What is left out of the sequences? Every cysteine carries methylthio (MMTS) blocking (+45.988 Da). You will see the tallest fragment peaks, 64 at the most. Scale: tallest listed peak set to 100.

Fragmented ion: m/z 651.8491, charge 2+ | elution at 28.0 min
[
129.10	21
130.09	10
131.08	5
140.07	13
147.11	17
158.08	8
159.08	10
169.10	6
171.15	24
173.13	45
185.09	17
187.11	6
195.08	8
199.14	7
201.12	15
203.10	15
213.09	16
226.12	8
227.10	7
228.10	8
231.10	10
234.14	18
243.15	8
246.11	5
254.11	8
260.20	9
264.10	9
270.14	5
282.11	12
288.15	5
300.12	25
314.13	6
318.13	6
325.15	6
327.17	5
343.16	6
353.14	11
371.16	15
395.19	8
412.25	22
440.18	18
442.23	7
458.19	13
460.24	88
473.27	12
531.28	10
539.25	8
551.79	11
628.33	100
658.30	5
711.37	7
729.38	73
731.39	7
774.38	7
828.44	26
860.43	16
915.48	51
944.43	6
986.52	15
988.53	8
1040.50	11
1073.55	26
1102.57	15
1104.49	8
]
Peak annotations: 147.11 = y1, 260.20 = y2, 731.39 = y6, 860.43 = y7, 988.53 = y8, 1102.57 = y9, 551.79 = y9++, 201.12 = b2, 944.43 = b8, 129.10 = y1-H2O, 130.09 = y1-NH3, 173.13 = a2
Candidate: TVNKEQEDVLK [confident]
Error: +0.7 ppm
Intensity explained: 18%
Backbone bonds with an ion: 7 of 10
Order taken from the database: T1-V2, Q6-D8
Likely also present: ETSASVTPAPESK [z=2] - 231.10 = b2, 234.14 = y2, 318.13 = b3, 460.24 = y4, 531.28 = y5, 628.33 = y6, 729.38 = y7, 828.44 = y8, 915.48 = y9, 986.52 = y10, 1073.55 = y11

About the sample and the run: Species: Marchantia polymorpha. The sample was digested using trypsin. Fragmentation was carried out by HCD, with Orbitrap Exploris 480 as the instrument.